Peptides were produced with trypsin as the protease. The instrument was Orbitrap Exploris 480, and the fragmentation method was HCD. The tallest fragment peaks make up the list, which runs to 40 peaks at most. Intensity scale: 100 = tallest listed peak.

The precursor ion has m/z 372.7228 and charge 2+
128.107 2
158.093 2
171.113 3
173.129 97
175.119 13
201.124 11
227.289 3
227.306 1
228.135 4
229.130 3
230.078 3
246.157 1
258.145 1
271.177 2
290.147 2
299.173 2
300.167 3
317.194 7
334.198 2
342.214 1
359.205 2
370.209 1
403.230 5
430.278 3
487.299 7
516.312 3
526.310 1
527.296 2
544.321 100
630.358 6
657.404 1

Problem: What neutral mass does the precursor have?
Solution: It comes to 743.431 Da, via (m/z − 1.00728) × 2.

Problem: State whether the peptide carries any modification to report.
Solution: No, none to report.

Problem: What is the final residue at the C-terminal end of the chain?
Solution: Arginine, symbol R.

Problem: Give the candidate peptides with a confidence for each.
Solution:
1. SLGGLAAR (firm)

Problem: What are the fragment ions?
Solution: 158.093 y1-NH3; 171.113 internal LG; 173.129 a2; 175.119 y1; 201.124 b2; 228.135 internal LGG; 229.130 y2-NH3; 246.157 y2; 258.145 b3; 299.173 internal GGLA; 300.167 y3-NH3; 317.194 y3; 430.278 y4; 487.299 y5; 527.296 y6-NH3; 544.321 y6; 657.404 y7

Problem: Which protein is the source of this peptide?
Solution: DUF676 domain-containing protein (Q9LU56), residues 112 to 119; it is shared, with other genes numbering 3.